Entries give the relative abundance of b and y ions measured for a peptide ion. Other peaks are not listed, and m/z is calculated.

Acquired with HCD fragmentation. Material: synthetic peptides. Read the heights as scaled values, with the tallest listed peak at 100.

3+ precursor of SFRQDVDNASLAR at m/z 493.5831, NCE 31
175.119	37	y1
235.108	8	b2
246.156	27	y2
317.651	17	b5 2+
359.240	40	y3
391.209	7	b3
424.698	10	b7 2+
446.272	100	y4
481.720	5	b8 2+
517.239	8	b9 2+
517.309	39	y5
519.267	5	b4
617.297	4	b11 2+
622.821	16	y11 2+
631.352	36	y6
634.294	67	b5
733.363	15	b6
746.379	28	y7
848.390	27	b7
962.433	8	b8

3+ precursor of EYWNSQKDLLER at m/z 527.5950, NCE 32
175.119	26	y1
293.113	3	b2
304.162	21	y2
387.229	12	y6 2+
417.246	50	y3
451.259	3	y7 2+
479.193	1	b3
494.775	37	y8 2+
530.330	42	y4
551.796	79	y9 2+
644.836	55	y10 2+
645.357	100	y5
726.367	8	y11 2+
773.452	39	y6
901.510	11	y7
988.542	15	y8
1102.585	5	y9

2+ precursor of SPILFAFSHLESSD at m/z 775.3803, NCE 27
134.045	5	y1
185.092	32	b2
221.077	22	y2
298.176	100	b3
308.109	22	y3
411.260	67	b4
437.151	4	y4
500.766	8	b9 2+
550.235	4	y5
557.308	2	b10 2+
558.329	26	b5
621.830	21	b11 2+
629.366	19	b6
665.346	13	b12 2+
687.294	16	y6
708.862	2	b13 2+
731.864	7	y13 2+
774.326	20	y7
776.434	5	b7
863.466	2	b8
921.395	29	y8
992.432	47	y9
1000.525	6	b9
1113.609	9	b10
1139.500	74	y10
1242.652	27	b11
1252.584	43	y11
1329.684	7	b12
1365.668	11	y12

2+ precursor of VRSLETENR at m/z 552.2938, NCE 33
175.119	46	y1
256.177	4	b2
289.162	100	y2
343.209	4	b3
418.204	2	y3
456.293	10	b4
519.252	30	y4
585.336	43	b5
648.295	6	y5
686.383	19	b6
761.379	9	y6
815.426	77	b7
848.411	42	y7
929.469	24	b8

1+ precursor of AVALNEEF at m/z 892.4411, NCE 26
166.086	14	y1
171.113	10	b2
242.150	100	b3
295.129	22	y2
355.234	45	b4
424.171	19	y3
469.277	43	b5
538.214	47	y4
598.320	90	b6
651.298	32	y5
722.336	30	y6
727.362	67	b7

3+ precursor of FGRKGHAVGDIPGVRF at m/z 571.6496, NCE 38
166.086	6	y1
205.097	2	b2
288.169	16	y5 2+
322.187	3	y2
342.190	38	b6 2+
361.198	5	b3
377.709	62	b7 2+
421.256	2	y3
427.243	23	b8 2+
455.754	6	b9 2+
478.277	15	y4
489.293	4	b4
513.267	45	b10 2+
546.315	4	b5
569.809	6	b11 2+
575.330	100	y5
646.847	1	b13 2+
683.374	13	b6
688.414	57	y6
754.411	7	b7
783.437	2	y15 2+
803.441	6	y7
860.462	37	y8
910.501	1	b9
959.531	15	y9
1025.528	12	b10
1030.568	6	y10

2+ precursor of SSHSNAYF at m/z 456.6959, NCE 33
166.086	89	y1
292.625	2	b6 2+
312.130	16	b3
329.150	10	y2
399.162	10	b4
513.205	23	b5
584.242	100	b6
747.306	12	b7

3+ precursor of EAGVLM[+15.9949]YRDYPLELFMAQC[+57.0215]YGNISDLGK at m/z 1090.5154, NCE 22
147.113	8	y1
204.134	64	y2
317.218	24	y3
432.245	30	y4
519.277	65	y5
563.763	6	y10 2+
627.793	9	y11 2+
632.361	18	y6
663.311	7	y12 2+
746.404	22	y7
777.369	68	b13 2+
803.426	72	y8
833.911	92	b14 2+
858.908	7	y15 2+
907.445	100	b15 2+
966.489	64	y9
972.965	44	b16 2+
1008.484	59	b17 2+
1028.498	10	y18 2+
1051.488	7	b9
1072.513	44	b18 2+
1126.520	76	y10
1152.529	39	b19 2+
1214.551	32	b10
1234.060	27	b20 2+
1254.578	59	y11
1319.592	9	b22 2+
1325.615	63	y12
1376.134	49	b23 2+
1419.650	8	b24 2+
1456.656	31	y13
1477.164	9	b25 2+
1533.706	43	b26 2+
1535.230	8	y26 2+
1603.724	24	y14
1666.815	9	b14